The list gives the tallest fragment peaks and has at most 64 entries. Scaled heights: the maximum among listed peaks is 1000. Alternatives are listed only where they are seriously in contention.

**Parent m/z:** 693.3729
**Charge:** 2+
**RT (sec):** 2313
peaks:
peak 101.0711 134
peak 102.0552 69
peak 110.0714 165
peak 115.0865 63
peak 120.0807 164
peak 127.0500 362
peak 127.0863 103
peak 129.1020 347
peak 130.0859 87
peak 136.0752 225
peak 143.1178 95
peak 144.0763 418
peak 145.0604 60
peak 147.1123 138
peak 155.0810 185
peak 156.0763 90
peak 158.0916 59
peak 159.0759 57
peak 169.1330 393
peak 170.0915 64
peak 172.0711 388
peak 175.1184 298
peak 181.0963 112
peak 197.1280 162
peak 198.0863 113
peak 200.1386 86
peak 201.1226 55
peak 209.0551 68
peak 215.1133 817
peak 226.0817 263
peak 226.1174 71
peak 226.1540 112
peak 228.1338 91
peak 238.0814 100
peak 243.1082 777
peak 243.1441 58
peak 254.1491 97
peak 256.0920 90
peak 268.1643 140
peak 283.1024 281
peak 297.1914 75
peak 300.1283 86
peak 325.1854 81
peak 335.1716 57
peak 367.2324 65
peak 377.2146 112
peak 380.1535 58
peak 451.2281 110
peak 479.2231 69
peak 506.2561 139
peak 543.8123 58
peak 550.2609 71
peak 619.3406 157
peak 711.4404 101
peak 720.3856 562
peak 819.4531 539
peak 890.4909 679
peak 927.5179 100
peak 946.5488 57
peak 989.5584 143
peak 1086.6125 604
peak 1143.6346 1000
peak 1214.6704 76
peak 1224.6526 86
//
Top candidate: [+57.0215]-NAGPVAVTIETTR 0.40
Precursor neutral mass: 1384.731 Da
Explained peaks: 102.0552 [imm(E)] | 127.0863 [internal GP-CO] | 144.0763 [a1] | 155.0810 [internal GP] | 158.0916 [y1-NH3] | 169.1330 [internal PV-CO] | 172.0711 [b1] | 175.1184 [y1] | 197.1280 [internal PV] | 201.1226 [internal VT] | 215.1133 [a2] | 226.0817 [b2-NH3] | 226.1174 [internal AGP] | 243.1082 [b2] | 254.1491 [internal GPV] | 268.1643 [internal PVA] | 283.1024 [b3-NH3] | 300.1283 [b3] | 325.1854 [internal AGPV] | 367.2324 [internal PVAV] | 377.2146 [y3] | 380.1535 [b4-NH3] | 479.2231 [b5-NH3] | 506.2561 [y4] | 543.8123 [y10++] | 550.2609 [b6-NH3] | 619.3406 [y5] | 720.3856 [y6] | 819.4531 [y7] | 890.4909 [y8] | 989.5584 [y9] | 1086.6125 [y10] | 1143.6346 [y11] | 1214.6704 [y12]

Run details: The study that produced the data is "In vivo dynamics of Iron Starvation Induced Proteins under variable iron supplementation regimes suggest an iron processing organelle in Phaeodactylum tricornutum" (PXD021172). The sample is from Phaeodactylum tricornutum. The digesting enzyme was trypsin. Instrument: Q Exactive Plus.